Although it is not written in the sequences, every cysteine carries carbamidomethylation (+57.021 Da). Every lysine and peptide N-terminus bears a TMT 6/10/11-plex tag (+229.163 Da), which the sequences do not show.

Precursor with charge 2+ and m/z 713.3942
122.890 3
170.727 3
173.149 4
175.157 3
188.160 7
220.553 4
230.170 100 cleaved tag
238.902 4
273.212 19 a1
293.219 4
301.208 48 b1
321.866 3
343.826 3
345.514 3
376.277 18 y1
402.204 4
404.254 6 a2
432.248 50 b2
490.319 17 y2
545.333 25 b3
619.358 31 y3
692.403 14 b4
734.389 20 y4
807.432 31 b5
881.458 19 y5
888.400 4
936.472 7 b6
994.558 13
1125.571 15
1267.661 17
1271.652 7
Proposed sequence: AMLFDENK (firm)
Formula: C58[13C]8H106N12[15N]2O18S
Monoisotopic mass: 1424.7739 Da
Intensity explained: 80%
Source protein: Serine/threonine-protein kinase MRCK beta (CDC42BPB, Q9Y5S2)
Protein positions: 767-774
Precursor neutral mass: 1424.774 Da

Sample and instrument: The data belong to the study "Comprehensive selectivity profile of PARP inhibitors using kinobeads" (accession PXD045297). The sample was taken from Homo sapiens. Sample details: material: lysate mix of HEK293, K-562, HepG2 cells and placenta; method: kinobeads pull-down, TMT labelled. Protein cleavage by trypsin.